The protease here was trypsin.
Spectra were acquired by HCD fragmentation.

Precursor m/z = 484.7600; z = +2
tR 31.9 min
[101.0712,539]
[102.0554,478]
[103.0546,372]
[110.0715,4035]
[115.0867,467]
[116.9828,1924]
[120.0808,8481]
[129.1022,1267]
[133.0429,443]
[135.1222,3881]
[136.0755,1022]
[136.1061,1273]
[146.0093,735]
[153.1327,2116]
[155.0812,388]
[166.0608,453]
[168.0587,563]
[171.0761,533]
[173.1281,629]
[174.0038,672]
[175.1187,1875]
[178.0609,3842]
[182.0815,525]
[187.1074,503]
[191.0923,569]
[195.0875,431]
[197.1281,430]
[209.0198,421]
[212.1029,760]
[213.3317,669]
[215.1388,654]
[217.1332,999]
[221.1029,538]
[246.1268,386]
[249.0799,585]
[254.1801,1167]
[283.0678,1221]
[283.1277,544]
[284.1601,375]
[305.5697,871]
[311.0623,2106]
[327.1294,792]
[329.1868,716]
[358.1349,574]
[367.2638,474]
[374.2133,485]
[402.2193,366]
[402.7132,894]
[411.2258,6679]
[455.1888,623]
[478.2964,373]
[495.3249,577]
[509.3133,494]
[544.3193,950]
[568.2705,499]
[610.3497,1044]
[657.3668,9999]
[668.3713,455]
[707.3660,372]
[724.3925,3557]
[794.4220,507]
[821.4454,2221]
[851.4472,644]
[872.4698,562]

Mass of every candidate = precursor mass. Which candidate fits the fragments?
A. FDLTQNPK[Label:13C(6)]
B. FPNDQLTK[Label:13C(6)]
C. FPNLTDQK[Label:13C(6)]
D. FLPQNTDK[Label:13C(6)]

B

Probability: 99%
Labelled peaks:
120.0808	F immonium
411.2258	y7++
135.1222	y1-H2O+
724.3925	y6+
821.4454	y7+
153.1327	y1+
136.1061	y1-NH3+
254.1801	y2+
610.3497	y5+
217.1332	a2+
402.7132	y7-NH3++
327.1294	PND internal
455.1888	PNDQ internal
495.3249	y4+
358.1349	NDQ internal
101.0712	Q immonium
568.2705	PNDQL internal
367.2638	y3+
478.2964	y4-NH3+
707.3660	y6-NH3+
402.2193	y7-H2O++